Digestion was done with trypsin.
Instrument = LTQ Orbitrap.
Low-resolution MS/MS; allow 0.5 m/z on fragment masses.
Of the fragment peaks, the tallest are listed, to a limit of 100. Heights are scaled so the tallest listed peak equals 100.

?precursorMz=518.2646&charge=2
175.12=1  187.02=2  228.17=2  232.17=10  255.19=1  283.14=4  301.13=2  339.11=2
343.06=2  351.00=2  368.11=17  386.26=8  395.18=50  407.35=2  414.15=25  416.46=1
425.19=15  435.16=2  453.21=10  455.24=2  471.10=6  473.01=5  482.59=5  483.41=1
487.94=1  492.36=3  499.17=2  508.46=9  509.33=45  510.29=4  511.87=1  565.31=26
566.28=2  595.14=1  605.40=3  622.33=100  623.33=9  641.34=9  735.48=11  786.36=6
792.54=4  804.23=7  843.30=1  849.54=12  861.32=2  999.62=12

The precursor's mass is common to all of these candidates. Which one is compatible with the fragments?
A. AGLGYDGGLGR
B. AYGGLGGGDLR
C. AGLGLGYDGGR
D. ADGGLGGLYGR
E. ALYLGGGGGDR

The answer is D. Per candidate, the matched b and y ions number 5 for A, 3 for B, 5 for C, 20 for D and 3 for E.

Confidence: firm
Fragment ions:
| m/z | ion |
|---|---|
| 175.12 | y1 +R |
| 232.17 | y2 +G |
| 395.18 | y3 +Y |
| 508.46 | y4 +L |
| 565.31 | y5 +G |
| 622.33 | y6 +G |
| 735.48 | y7 +L |
| 368.11 | y7^2+ |
| 792.54 | y8 +G |
| 849.54 | y9 +G |
| 425.19 | y9^2+ |
| 301.13 | b4 |
| 414.15 | b5 +L |
| 471.10 | b6 +G |
| 641.34 | b8 +GL |
| 804.23 | b9 +Y |
| 605.40 | y6-NH3 |
| 453.21 | b6-H2O |
| 786.36 | b9-H2O |
| 386.26 | a5 |
| 509.33 | prec-H2O^2+ |
| 566.28 | y5 isotope |